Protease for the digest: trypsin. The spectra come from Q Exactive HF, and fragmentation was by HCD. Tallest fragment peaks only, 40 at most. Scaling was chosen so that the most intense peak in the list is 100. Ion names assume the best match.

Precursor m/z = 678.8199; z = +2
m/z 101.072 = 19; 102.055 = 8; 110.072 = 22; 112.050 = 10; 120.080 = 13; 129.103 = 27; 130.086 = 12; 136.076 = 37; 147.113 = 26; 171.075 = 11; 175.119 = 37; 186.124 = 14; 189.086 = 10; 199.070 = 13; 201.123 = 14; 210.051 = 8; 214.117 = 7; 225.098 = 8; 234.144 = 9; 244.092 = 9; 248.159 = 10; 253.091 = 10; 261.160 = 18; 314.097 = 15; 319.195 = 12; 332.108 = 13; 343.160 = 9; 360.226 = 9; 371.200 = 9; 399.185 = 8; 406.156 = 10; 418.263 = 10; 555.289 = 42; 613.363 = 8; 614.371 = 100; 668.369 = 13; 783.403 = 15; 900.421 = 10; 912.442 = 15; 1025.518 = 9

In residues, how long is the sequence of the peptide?
12 residues in total.

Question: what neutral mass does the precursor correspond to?
The expression (m/z − 1.00728) × 2 evaluates to 1355.625 Da.

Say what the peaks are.
y1 +K 147.113
y2 +S 234.144
y3 +H 371.200
y5 +PS 555.289
y6 +L 668.369
y7 +D 783.403
y8 +E 912.442
y9 +L 1025.518
b3 +ESD 332.108
y1-H2O 129.103
y1-NH3 130.086
b2-H2O 199.070
b3-H2O 314.097
a1 102.055
a2 189.086
imm(H) 110.072

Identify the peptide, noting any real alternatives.
ESDLEDLPSHSK
Confidence in the match: 99%
Other possibilities: -